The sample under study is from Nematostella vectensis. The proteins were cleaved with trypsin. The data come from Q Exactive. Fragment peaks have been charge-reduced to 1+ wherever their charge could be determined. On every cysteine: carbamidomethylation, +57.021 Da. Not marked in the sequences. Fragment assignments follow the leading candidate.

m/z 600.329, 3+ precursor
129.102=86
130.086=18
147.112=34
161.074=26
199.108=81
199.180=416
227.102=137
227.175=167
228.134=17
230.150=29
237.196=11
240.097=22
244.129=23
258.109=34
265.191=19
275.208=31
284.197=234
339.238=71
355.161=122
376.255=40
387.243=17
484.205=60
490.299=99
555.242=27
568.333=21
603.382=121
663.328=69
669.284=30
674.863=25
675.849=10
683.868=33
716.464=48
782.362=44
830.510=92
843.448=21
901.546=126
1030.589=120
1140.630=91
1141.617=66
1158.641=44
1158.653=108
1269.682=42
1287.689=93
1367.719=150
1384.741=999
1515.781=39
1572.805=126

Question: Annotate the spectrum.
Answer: 147.11: y1 | 275.21: y2 | 376.26: y3 | 490.30: y4 | 603.38: y5 | 716.46: y6 | 830.51: y7 | 901.55: y8 | 1030.59: y9 | 1158.65: y10 | 1287.69: y11 | 1384.74: y12 | 1515.78: y13 | 1572.81: y14 | 843.45: y15++ | 227.18: b2 | 284.20: b3 | 129.10: y1-H2O | 130.09: y1-NH3 | 1140.63: y10-H2O | 1141.62: y10-NH3 | 1269.68: y11-H2O | 1367.72: y12-NH3 | 683.87: y12-H2O++ | 199.18: a2 | 199.11: int PE-CO | 227.10: int PE | 228.13: int NI | 230.15: int TK | 240.10: int EQ-H2O | 258.11: int EQ | 355.16: int PEQ | 484.21: int PEQE | 555.24: int PEQEA | 669.28: int PEQEAN

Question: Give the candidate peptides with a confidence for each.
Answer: LLGMPEQEANIINTKK
P(correct): 99%

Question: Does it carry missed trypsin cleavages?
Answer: Count: 1. Location: after K15.

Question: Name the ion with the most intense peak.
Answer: Peak m/z 1384.741 -> y12: the last 12 residues (PEQEANIINTKK), charge 1+.